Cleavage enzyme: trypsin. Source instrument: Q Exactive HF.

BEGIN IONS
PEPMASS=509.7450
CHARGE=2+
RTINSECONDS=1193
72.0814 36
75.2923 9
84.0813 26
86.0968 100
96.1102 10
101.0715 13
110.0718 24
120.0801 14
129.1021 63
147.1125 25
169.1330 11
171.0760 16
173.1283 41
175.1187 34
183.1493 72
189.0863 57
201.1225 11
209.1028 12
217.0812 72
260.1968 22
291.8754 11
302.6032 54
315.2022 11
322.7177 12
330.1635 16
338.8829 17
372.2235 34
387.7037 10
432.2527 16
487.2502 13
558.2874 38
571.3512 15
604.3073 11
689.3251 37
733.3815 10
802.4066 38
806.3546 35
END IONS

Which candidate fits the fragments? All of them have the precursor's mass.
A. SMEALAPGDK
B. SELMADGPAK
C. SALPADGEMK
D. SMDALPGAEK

Option B: SELMADGPAK. The number of matched b and y ions is 2 for A, 9 for B, 1 for C and 1 for D.

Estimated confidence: 99%
Ions assigned:
y1 147.1125
y3 315.2022
y4 372.2235
y5 487.2502
y6 558.2874
y7 689.3251
y8 802.4066
b2 217.0812
b3 330.1635
y1-H2O 129.1021
y2-NH3 201.1225
a2 189.0863
Imm-K-NH3 84.0813
Imm-L/I 86.0968